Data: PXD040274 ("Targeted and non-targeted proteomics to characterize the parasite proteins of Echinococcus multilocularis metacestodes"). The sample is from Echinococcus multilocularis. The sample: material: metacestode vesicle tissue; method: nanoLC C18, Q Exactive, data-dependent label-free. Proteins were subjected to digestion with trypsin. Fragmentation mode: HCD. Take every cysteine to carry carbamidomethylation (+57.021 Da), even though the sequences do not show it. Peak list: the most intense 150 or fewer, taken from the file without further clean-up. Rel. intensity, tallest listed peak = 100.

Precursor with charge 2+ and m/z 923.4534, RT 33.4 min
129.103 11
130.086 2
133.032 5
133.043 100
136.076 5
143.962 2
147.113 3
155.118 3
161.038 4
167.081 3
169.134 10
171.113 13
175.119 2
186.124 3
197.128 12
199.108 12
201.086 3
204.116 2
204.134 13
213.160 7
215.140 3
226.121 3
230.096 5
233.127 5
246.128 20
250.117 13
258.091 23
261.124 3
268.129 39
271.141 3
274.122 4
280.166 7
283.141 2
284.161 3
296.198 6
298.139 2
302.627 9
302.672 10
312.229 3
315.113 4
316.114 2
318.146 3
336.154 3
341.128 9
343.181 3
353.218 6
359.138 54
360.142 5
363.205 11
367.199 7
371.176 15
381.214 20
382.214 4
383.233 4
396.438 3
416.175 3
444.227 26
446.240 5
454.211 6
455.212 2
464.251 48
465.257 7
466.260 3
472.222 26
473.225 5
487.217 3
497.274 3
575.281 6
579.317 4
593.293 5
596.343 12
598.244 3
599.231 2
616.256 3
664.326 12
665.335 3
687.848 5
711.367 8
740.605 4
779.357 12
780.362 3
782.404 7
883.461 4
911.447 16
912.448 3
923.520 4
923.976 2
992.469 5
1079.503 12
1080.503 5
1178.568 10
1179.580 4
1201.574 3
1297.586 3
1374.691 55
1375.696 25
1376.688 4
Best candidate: TPCIPVVSNVDAEPYGK
Estimated probability: 0.99
Modifications: only the fixed ones; Chemical formula: C81H128N20O27S; Monoisotopic mass: 1844.8979 Da; Precursor error: -3.0 ppm; Bond coverage: 13 of 16; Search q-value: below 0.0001; Source protein: Malonyl coenzyme A acyl carrier protein transacylase (EmuJ_000839400, A0A068Y7M9); Residues: 286-302; Measured neutral mass: 1844.892 Da; Stretches of unproven order: T1-P2, P5-V6, N9-V10
Peak annotations: 129.103 (y1-H2O+), 130.086 (y1-NH3+), 133.043 (immonium C(cam)), 136.076 (immonium Y), 147.113 (y1+), 171.113 (a2+), 186.124 (y2-H2O+), 199.108 (b2+), 204.134 (y2+), 296.198 (int PVV), 298.139 (int AEP), 316.114 (int DAE), 318.146 (int PYG), 341.128 (b3-H2O+), 359.138 (b3+), 360.142 (b3+ M+1), 367.199 (y3+), 371.176 (int PCI), 416.175 (int SNVD), 444.227 (a4+), 446.240 (y4-H2O+), 454.211 (b4-H2O+), 455.212 (b4-H2O+ M+1), 464.251 (y4+), 465.257 (y4+ M+1), 466.260 (y4+ M+2), 472.222 (b4+), 473.225 (b4+ M+1), 497.274 (int PVVSN), 575.281 (y5-H2O+), 593.293 (y5+), 596.343 (int PVVSNV), 664.326 (y6+), 665.335 (y6+ M+1), 687.848 (y13++), 779.357 (y7+), 780.362 (y7+ M+1), 992.469 (y9+), 1079.503 (y10+), 1080.503 (y10+ M+1), 1178.568 (y11+), 1179.580 (y11+ M+1), 1374.691 (y13+), 1375.696 (y13+ M+1), 1376.688 (y13+ M+2)